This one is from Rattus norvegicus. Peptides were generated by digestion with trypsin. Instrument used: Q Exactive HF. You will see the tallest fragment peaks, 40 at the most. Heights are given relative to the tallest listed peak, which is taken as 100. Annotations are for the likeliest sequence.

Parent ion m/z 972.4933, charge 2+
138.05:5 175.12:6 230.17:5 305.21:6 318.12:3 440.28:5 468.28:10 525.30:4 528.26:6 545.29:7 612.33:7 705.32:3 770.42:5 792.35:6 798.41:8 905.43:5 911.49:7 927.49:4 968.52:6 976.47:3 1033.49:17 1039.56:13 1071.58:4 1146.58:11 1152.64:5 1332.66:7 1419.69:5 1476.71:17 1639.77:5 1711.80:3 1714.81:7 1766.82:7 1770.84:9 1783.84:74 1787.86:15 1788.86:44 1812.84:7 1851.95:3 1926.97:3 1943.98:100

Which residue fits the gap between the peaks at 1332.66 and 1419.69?
With a residue mass of 87.03, serine (S) matches the gap of 87.03.

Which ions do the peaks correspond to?
y1+ = 175.12; y4+ = 545.29; y5+ = 705.32; y6+ = 792.35; y7+ = 905.43; y8+ = 976.47; y9+ = 1033.49; y10+ = 1146.58; y11+ = 1332.66; y12+ = 1419.69; y13+ = 1476.71; b1+ = 468.28; b2+ = 525.30; b3+ = 612.33; b4+ = 798.41; b5+ = 911.49; b6+ = 968.52; b7+ = 1039.56; b8+ = 1152.64; y2-NH3+ = 318.12; y4-NH3+ = 528.26; a1+ = 440.28; a4+ = 770.42; precursor+ = 1943.98; tag ion = 305.21

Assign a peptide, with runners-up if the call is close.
{"[+304.2071]-YGSWLGAISC[+57.0215]PIC[+57.0215]R": "99%"}

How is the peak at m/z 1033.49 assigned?
The peak at m/z 1033.49 is y9+: the last 9 residues (GAISCPICR), charge 1+.